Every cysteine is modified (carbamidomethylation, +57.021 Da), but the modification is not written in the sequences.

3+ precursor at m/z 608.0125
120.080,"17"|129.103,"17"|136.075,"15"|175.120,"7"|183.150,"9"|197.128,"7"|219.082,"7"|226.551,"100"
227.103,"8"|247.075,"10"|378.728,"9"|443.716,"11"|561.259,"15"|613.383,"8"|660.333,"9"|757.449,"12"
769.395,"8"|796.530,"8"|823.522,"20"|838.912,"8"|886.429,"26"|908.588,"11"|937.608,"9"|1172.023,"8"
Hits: {"VRPFLPILPEVSSPDR": "probable, 90%"}
Modified residues: none; Explained intensity: 31%; Cleavages seen: 6 of 15; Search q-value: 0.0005; Neutral mass: 1821.016 Da
Assignments:
120.080 → b2-NH3^2
175.120 → y1
443.716 → y8^2
561.259 → y5
613.383 → b5
660.333 → y6
823.522 → b7
886.429 → y8

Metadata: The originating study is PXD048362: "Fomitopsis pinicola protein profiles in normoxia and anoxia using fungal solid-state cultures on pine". Taxon: Fomitopsis pinicola. Protein cleavage by trypsin. Data acquired on Orbitrap Exploris 480.